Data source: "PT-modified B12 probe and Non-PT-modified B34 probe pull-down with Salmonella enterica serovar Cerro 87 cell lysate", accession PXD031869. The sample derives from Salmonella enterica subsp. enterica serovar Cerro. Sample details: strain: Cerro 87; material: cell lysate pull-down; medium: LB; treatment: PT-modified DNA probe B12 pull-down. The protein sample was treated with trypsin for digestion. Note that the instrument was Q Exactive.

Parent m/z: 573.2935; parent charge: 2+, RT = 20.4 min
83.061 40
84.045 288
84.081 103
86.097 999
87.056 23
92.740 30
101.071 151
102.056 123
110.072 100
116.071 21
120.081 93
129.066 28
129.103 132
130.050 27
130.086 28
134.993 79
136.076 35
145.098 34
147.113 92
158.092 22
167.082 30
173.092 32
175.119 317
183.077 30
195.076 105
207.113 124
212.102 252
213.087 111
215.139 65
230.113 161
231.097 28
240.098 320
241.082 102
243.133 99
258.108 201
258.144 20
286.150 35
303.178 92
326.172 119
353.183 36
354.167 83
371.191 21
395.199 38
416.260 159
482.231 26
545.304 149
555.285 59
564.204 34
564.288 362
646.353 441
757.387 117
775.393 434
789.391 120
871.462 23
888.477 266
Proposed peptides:
* QEIETELQR (near certain, 99%)
Modifications: none | Elemental formula: C47H80N14O19 | Calculated monoisotopic mass: 1144.5724 Da | Matched intensity: 73% | Bond coverage: 7 of 8 | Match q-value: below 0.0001 | Observed mass: 1144.572 Da
Peak labels:
175.119 → y1
303.178 → y2
416.260 → y3
545.304 → y4
646.353 → y5
775.393 → y6
888.477 → y7
258.108 → b2
371.191 → b3
158.092 → y1-NH3
286.150 → y2-NH3
757.387 → y6-H2O
240.098 → b2-H2O
241.082 → b2-NH3
353.183 → b3-H2O
354.167 → b3-NH3
101.071 → a1
230.113 → a2
564.288 → parent-H2O++
213.087 → int. ET-H2O
215.139 → int. EI-CO
231.097 → int. ET
243.133 → int. EI
84.045 → Imm-E-H2O
86.097 → Imm-L/I
102.056 → Imm-E